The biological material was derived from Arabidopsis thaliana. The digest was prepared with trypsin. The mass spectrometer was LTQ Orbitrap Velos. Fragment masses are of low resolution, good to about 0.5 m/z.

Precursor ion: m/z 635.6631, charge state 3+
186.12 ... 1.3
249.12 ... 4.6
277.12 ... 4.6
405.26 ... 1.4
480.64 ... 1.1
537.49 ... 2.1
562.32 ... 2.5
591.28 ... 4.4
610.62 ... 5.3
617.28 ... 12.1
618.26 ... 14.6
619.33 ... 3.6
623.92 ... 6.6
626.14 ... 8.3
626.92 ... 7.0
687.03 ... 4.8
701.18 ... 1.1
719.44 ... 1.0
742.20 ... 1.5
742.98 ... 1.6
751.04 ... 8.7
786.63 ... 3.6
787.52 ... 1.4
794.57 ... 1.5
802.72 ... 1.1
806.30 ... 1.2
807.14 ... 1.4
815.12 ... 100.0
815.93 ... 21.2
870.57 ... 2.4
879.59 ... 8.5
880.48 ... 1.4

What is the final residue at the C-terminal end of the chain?
Lysine, symbol K.

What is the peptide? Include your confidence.
FEGAQWLLIQKGEEEK
Assignment confidence: almost certain, 99%

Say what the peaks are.
m/z 249.12: a2
m/z 277.12: b2
m/z 537.49: y9^2
m/z 591.28: y5
m/z 751.04: b13^2 or y12^2
m/z 786.63: y13^2
m/z 815.12: y14^2
m/z 870.57: y15-H2O^2
m/z 879.59: y15^2

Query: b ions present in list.
b2.

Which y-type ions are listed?
y5, y9, y13, y14 and y15.